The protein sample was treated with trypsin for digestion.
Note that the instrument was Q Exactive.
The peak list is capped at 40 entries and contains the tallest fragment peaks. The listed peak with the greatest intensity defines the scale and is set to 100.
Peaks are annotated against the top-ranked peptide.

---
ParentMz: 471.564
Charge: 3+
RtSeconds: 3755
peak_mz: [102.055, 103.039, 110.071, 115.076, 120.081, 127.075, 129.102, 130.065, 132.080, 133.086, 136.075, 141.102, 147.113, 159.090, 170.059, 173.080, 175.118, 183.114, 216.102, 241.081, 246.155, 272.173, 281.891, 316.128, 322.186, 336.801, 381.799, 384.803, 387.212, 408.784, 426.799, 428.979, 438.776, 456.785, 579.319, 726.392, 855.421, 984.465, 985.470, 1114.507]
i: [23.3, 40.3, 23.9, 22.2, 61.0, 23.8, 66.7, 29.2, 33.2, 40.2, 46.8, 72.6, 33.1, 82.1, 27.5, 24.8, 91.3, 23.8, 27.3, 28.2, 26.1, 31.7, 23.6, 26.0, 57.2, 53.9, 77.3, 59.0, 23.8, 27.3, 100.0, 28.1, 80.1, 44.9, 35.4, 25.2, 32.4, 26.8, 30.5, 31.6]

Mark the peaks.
[(175.12, "y1"), (159.09, "immonium W"), (120.08, "immonium F"), (322.19, "y2"), (579.32, "y4"), (855.42, "y6"), (272.17, "a2"), (985.47, "y7 iso1"), (984.47, "y7"), (726.39, "y5"), (102.06, "immonium E")]

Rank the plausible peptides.
IWEEEFKEFR
Certainty: 0.99
Also possible: none in contention

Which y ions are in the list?
y1, y2, y4, y5, y6 and y7.